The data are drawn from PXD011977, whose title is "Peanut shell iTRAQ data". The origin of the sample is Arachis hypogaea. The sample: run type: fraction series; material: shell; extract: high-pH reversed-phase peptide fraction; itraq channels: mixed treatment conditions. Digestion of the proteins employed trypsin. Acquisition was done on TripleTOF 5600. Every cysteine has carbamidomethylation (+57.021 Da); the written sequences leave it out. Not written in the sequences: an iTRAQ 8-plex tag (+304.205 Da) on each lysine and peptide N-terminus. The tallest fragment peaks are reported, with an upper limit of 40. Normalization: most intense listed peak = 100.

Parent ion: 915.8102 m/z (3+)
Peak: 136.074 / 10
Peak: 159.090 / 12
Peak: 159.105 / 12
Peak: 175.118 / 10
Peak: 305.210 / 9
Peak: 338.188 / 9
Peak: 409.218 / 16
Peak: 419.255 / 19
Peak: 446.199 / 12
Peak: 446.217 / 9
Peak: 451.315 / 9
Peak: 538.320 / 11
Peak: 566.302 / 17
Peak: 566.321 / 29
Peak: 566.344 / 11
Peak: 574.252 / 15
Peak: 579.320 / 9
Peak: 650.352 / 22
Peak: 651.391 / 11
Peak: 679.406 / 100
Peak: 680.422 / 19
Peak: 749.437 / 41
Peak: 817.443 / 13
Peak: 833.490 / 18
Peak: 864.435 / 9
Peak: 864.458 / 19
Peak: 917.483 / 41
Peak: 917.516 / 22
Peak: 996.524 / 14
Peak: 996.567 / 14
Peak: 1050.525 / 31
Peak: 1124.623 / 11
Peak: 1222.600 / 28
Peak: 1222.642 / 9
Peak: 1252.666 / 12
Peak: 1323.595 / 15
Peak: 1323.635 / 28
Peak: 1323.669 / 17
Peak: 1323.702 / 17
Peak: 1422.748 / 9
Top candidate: NFLPGYQQAVTGDWN(deam)VAGIAYR (firm, 99%)
PTMs: deamidation on N15; Formula: C119[13C]7H185N32[15N]O36; Calculated monoisotopic mass: 2744.3865 Da; Mass error: +8.1 ppm; Share of listed intensity explained: 64%; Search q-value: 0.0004; Source protein: Formate dehydrogenase, mitochondrial (Ahy_A05g022553, A0A444Z225); Location: 169-190; Organism: Arachis hypogaea; Precursor neutral mass: 2744.409 Da; Order not shown by the fragments: P4-G5, Y6-Q7, G12-D13, G18-I19
Fragment ions:
* 136.074 = Imm-Y
* 159.090 = Imm-W
* 175.118 = y1
* 305.210 = intact tag
* 338.188 = y2
* 409.218 = y3
* 419.255 = b1
* 538.320 = a2
* 566.321 = b2
* 579.320 = y5
* 650.352 = y6
* 679.406 = b3
* 749.437 = y7
* 833.490 = b5
* 864.458 = y8
* 1050.525 = y9
* 1124.623 = b7
* 1222.600 = y11
* 1252.666 = b8
* 1323.635 = y12
* 1323.702 = b9
* 1422.748 = b10